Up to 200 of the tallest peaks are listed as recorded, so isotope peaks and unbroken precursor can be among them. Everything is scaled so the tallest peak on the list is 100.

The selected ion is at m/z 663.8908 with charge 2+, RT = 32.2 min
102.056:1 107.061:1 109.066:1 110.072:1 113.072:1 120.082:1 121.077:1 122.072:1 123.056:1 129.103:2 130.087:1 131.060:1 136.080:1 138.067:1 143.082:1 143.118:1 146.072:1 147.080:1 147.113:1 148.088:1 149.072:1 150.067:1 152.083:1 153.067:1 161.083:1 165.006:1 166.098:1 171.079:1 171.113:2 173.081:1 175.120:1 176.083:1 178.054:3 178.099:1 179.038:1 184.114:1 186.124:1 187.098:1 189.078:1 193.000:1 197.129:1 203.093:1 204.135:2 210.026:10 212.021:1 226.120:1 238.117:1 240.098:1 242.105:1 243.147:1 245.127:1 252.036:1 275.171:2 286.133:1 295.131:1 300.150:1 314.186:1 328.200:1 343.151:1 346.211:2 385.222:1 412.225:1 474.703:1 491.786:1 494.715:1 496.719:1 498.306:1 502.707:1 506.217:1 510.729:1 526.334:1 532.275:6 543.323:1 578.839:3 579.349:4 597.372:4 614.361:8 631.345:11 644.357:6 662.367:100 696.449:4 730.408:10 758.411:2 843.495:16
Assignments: 102.06 Imm-E, 129.10 y(1)-18, 130.09 y(1)-17, 143.08 internal-AA, 143.12 a(2), 147.11 y(1), 171.11 b(2), 186.12 y(2)-18, 204.14 y(2), 243.15 internal-GGK, 275.17 y(3), 314.19 internal-AGGK, 328.20 y(4)-18, 346.21 y(4), 532.28 y(6), 543.32 y(12)^2, 578.84 y(13)^2, 597.37 b(7), 614.36 y(14)^2, 631.35 y(7), 696.45 b(8), 730.41 y(8), 843.50 y(9)
Proposed peptide: VAAGGKLVVGEAAGK (99%)
Modified residues: none | Formula: C58H103N17O18 | Error: +0.3 ppm | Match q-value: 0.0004 | Source protein: Glycoside hydrolase (CHLRE_03g171050v5, A0A2K3DX29) | Organism: Chlamydomonas reinhardtii | Precursor neutral mass: 1325.767 Da

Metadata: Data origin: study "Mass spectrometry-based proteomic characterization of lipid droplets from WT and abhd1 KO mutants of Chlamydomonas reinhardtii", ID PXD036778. The material is from Chlamydomonas reinhardtii. The protease used was trypsin. Acquired on Q Exactive HF.